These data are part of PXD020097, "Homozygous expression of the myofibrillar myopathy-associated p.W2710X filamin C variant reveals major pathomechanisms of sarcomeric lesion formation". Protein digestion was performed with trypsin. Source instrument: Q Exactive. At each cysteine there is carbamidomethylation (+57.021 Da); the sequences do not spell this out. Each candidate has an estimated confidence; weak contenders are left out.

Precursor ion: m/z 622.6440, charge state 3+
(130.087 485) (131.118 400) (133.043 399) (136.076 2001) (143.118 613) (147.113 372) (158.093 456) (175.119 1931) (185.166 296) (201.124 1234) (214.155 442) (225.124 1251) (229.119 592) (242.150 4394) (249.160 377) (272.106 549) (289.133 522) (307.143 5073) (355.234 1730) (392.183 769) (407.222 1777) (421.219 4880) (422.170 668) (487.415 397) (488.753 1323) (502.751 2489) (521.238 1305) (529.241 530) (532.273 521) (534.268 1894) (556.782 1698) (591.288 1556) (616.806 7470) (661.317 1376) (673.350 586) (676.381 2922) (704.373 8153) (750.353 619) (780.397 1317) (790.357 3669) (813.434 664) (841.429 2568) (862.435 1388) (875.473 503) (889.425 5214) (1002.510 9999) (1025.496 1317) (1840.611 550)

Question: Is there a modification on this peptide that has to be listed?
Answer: Modifications to report: none.

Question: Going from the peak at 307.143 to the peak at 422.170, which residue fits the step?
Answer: Observed difference: 115.027. Matching residue: aspartate (D). Residue mass: 115.027.

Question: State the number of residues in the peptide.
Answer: It contains 15 residues.

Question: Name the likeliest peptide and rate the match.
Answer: VRYDGIHYLDIVDCK
Chance of being right: 0.99
Runners-up: n/a

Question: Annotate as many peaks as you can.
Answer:
y1-NH3: 130.09
immonium C(cam): 133.04
immonium Y: 136.08
y1: 147.11
int. LD-CO: 201.12
int. LD: 229.12
y2-H2O: 289.13
y2: 307.14
int. YLD: 392.18
b7++: 421.22
y3: 422.17
b8++: 502.75
y4: 521.24
int. HYLD: 529.24
b4: 534.27
b5: 591.29
b10++: 616.81
b11++: 673.35
a6: 676.38
b6: 704.37
b13++: 780.40
a7: 813.43
b7: 841.43
y7: 862.44
y8: 1025.50
Probable second peptide in the scan: IQLVEEELDR (2+), giving y1 175.12, b2 242.15, b3 355.23, y4 532.27, y5 661.32, y6 790.36, y7 889.43, y8 1002.51